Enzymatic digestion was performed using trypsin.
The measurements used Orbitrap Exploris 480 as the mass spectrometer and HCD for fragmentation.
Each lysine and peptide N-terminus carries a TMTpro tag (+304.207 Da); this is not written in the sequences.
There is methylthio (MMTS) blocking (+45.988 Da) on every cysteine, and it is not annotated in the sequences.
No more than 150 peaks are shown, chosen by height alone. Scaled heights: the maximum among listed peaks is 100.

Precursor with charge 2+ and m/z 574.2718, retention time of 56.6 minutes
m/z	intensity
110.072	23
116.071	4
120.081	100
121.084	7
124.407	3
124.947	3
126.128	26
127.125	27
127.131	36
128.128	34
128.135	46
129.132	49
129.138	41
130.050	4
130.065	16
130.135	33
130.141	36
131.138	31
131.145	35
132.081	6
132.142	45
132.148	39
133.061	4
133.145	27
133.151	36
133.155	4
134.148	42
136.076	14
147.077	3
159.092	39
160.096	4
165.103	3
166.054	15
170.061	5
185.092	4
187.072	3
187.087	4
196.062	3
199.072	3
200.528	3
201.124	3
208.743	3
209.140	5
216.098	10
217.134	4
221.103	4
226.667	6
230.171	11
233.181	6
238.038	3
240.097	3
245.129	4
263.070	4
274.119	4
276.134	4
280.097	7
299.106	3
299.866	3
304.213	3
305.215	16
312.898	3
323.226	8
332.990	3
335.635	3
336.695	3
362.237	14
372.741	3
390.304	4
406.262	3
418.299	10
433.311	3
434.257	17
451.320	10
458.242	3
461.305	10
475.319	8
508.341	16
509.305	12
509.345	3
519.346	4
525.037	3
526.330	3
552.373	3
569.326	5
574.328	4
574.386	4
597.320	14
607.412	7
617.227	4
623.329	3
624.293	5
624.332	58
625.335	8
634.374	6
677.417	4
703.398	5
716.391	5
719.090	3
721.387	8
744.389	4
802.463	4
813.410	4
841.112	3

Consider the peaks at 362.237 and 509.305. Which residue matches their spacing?
The step is 147.068; phenylalanine (F) has residue mass 147.068 and matches it.

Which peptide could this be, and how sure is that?
GFDPFM[+15.9949]N - probable

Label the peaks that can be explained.
120.081 = imm. F, 121.084 = imm. F iso1, 126.128 = tag reporter, 127.125 = tag reporter, 127.131 = tag reporter, 128.128 = tag reporter, 128.135 = tag reporter, 129.132 = tag reporter, 129.138 = tag reporter, 130.135 = tag reporter, 130.141 = tag reporter, 131.138 = tag reporter, 131.145 = tag reporter, 132.142 = tag reporter, 132.148 = tag reporter, 133.145 = tag reporter, 133.151 = tag reporter, 133.155 = tag reporter, 134.148 = tag reporter, 216.098 = y2-64, 263.070 = y2-17, 280.097 = y2, 305.215 = cleaved tag, 362.237 = b1, 509.305 = b2, 624.332 = b3, 625.335 = b3 iso1, 721.387 = b4

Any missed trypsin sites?
Zero missed sites.

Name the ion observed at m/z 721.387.
For m/z 721.387, the assignment is b4: the first 4 residues (GFDP), charge 1+.

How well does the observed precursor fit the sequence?
Against the calculated m/z of 574.2743, the error is -4.3 ppm.

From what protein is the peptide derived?
Putative small nuclear ribonucleoprotein G-like protein 15 (SNRPGP15, A8MWD9), residues 33 to 39; the same sequence is also encoded elsewhere (other genes: 1).